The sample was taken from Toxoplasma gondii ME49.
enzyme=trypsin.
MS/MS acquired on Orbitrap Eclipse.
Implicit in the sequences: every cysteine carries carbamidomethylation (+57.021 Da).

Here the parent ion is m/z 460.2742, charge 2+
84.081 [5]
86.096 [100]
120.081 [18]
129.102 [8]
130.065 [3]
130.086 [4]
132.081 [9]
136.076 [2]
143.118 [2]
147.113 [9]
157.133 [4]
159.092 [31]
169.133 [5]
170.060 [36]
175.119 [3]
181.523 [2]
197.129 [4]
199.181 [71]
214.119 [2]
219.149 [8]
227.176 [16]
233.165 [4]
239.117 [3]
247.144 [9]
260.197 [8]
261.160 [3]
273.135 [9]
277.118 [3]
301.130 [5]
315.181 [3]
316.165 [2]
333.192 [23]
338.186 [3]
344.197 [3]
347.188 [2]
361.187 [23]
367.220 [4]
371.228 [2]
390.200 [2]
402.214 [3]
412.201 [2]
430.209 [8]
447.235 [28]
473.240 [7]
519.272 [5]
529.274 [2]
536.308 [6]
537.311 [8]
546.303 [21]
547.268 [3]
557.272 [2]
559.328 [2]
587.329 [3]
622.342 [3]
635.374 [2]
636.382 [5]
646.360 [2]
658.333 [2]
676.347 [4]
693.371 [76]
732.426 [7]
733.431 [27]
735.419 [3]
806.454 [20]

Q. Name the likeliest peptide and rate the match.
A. LLFVNWK
Certainty: 0.99

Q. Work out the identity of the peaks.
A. 84.08 K-NH3 immonium, 86.10 L/I immonium, 120.08 F immonium, 129.10 y_1-H2O, 130.09 y_1-NH3, 147.11 y_1, 159.09 W immonium, 199.18 a_2, 214.12 int(VN), 219.15 int(FV-CO), 227.18 b_2, 233.17 int(LF-CO), 247.14 int(FV), 261.16 int(LF), 273.14 int(NW-CO), 301.13 int(NW), 315.18 y_2-H2O, 316.17 y_2-NH3, 333.19 y_2, 347.19 y_5++, 361.19 int(FVN), 430.21 y_3-NH3, 447.24 y_3, 529.27 y_4-NH3, 546.30 y_4, 547.27 int(FVNW), 676.35 y_5-NH3, 693.37 y_5, 806.45 y_6

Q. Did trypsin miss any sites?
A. None were missed.

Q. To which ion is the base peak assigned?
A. That's L/I immonium at m/z 86.096, in other words the immonium ion of leucine or isoleucine.